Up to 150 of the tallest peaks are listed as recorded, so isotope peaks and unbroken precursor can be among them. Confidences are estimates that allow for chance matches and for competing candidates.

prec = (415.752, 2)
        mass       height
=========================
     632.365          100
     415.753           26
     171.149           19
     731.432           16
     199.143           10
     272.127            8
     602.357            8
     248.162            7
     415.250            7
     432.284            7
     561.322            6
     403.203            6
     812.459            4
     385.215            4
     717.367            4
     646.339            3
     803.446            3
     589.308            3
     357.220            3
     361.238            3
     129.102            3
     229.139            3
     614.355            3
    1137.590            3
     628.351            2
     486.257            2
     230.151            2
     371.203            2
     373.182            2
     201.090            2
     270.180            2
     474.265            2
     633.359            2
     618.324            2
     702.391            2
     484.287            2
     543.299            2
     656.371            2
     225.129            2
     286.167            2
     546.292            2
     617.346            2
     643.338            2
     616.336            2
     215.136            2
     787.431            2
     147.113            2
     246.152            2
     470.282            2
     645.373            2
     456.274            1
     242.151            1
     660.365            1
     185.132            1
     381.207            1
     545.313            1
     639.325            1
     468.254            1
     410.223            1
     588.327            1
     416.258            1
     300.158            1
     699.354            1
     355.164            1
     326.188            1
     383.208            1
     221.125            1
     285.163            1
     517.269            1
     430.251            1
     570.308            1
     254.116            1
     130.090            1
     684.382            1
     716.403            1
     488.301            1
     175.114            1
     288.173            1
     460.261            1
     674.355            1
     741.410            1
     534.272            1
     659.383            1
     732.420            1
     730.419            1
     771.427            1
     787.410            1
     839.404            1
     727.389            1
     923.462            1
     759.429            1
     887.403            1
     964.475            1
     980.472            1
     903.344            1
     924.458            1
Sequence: VVAEAITK (0.99)
Chemical formula: C37H67N9O12 | Backbone bonds with an ion: 7 of 7 | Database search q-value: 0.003 | Precursor neutral mass: 829.489 Da
Annotated peaks:
  632.365 y6+
  415.753 precursor++
  171.149 a2+
  731.432 y7+
  199.143 b2+
  248.162 y2+
  432.284 y4+
  561.322 y5+
  357.220 y7-H2O++
  361.238 y3+
  129.102 y1-H2O+
  614.355 y6-H2O+
  230.151 y2-H2O+
  270.180 b3+
  147.113 y1+
  381.207 b4-H2O+
  416.258 precursor++ isotope
  684.382 b7+

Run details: The sample: organism: marine sediment microbial community; material: marine sediment proteome. Proteolysis: trypsin. The instrument in this experiment was TripleTOF 5600.